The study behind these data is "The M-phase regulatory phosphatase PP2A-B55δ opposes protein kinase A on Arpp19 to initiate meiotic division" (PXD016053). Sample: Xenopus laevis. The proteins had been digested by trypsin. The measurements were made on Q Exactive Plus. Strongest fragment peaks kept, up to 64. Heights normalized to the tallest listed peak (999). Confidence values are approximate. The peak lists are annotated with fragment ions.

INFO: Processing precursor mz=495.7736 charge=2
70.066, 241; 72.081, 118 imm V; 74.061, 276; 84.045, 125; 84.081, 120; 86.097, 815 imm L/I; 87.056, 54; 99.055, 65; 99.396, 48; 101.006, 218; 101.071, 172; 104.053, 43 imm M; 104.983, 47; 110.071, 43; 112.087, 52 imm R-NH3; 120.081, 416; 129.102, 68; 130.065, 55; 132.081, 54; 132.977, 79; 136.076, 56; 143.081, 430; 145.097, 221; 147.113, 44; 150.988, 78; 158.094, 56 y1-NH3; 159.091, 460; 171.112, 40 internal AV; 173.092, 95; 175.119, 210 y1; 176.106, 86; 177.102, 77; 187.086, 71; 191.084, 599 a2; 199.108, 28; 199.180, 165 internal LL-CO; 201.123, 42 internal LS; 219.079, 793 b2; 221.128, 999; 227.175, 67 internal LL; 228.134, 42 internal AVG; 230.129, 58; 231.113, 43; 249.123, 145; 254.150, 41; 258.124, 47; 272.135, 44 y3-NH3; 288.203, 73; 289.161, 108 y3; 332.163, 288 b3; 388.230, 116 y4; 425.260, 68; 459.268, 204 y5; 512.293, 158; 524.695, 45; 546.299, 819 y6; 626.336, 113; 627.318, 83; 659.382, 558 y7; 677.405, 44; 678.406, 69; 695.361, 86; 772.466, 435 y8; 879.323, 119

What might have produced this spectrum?
SMLLSAVGGR (99%)